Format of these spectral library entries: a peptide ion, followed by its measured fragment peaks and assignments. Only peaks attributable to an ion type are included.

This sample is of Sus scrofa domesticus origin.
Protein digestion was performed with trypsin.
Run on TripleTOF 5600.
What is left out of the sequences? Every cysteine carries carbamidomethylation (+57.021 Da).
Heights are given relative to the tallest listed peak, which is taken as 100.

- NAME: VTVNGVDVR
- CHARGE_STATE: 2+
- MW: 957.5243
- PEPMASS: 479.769
  Peak m/z         RA assignment
   173.128         13         a2
   183.112          5     b2-H2O
   201.123         35         b2
   274.187         35         y2
   282.179         19     b3-H2O
   372.181          5     y3-NH3
   389.212          9         y3
   430.234          8       y8²⁺
   545.303         27         y5
   642.317         14     y6-NH3
   659.347        100         y6
   685.348          6         b7
   741.384          9     y7-NH3
   758.417          6         y7
   841.439          4     y8-H2O
   859.457         36         y8
//
ID confidence: secure, 99%

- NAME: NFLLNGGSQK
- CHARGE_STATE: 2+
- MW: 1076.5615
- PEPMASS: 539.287
  Peak m/z         RA assignment
   120.080          4      Imm-F
   234.123         36         a2
   245.091          2     b2-NH3
   262.119         19         b2
   357.190          3     b3-H2O
   358.173          2     b3-NH3
   375.202         27         b3
   476.247          5         y5
   482.268          2       y9²⁺
   488.287          4         b4
   530.285          3 prec-H2O²⁺
   530.776          3 prec-NH3²⁺
   573.264          3     y6-NH3
   590.288         44         y6
   686.343          2     y7-NH3
   703.372         73         y7
   799.434          2     y8-NH3
   816.456        100         y8
//
ID confidence: secure, 99%